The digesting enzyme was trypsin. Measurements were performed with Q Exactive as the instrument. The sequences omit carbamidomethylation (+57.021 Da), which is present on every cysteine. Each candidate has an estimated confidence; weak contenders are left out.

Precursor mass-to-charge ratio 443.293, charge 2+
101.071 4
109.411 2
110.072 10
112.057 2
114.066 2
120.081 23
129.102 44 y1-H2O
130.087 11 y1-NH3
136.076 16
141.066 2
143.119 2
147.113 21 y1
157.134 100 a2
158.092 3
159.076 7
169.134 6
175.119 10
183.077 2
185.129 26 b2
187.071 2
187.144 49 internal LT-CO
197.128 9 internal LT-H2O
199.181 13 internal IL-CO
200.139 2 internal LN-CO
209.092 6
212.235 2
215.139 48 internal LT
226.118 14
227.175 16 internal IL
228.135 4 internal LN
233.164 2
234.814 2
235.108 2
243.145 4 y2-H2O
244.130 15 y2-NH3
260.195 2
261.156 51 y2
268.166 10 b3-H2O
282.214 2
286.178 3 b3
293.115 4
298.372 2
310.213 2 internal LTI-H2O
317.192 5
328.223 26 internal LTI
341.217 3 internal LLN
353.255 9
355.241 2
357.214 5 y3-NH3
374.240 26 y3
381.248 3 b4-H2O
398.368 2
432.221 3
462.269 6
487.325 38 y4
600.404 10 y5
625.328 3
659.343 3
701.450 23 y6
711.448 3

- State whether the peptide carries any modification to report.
  Modifications to report: none.

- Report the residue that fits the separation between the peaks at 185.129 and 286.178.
  Observed 101.049, residue mass 101.048, matched to threonine (T).

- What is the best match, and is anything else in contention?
  ALTILLNK (0.99)

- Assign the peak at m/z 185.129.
  m/z 185.129, ion b2, the first 2 residues (AL), charge 1+.

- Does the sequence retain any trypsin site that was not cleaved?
  It has none.

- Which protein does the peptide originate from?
  Leucine--tRNA ligase (leuS, S5ZV12, Treponema pedis), residues 706 to 713.

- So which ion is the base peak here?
  Identity of m/z 157.134: a2 - the first 2 residues (AL), charge 1+, minus CO.